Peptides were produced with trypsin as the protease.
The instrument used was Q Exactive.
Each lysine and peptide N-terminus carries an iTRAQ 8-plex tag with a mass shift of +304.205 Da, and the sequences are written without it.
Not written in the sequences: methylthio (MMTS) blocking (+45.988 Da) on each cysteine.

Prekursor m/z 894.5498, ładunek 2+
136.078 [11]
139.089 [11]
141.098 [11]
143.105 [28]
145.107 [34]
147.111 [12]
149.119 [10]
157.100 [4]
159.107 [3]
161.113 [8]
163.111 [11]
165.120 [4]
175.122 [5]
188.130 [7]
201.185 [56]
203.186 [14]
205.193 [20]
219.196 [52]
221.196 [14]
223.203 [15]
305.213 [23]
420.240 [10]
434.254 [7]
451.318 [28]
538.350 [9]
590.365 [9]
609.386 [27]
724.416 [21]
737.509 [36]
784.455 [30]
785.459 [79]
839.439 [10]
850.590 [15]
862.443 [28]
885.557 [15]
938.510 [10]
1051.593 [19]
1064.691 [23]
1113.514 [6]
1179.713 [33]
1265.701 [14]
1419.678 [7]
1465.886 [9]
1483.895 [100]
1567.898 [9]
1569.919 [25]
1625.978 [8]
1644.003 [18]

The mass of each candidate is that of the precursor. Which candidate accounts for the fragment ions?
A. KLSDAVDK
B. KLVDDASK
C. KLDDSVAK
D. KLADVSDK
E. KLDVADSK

It's B: KLVDDASK. Matched b and y ions stand at 5 for A, 12 for B, 5 for C, 5 for D and 8 for E.

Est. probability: 0.99
What each peak is: tag ion at 305.213; y1 at 451.318; y2 at 538.350; b5++ at 590.365; y3 at 609.386; y4 at 724.416; b1 at 737.509; y5 at 839.439; b2 at 850.590; precursor-H2O++ at 885.557; y6 at 938.510; y7 at 1051.593; b4 at 1064.691; b5 at 1179.713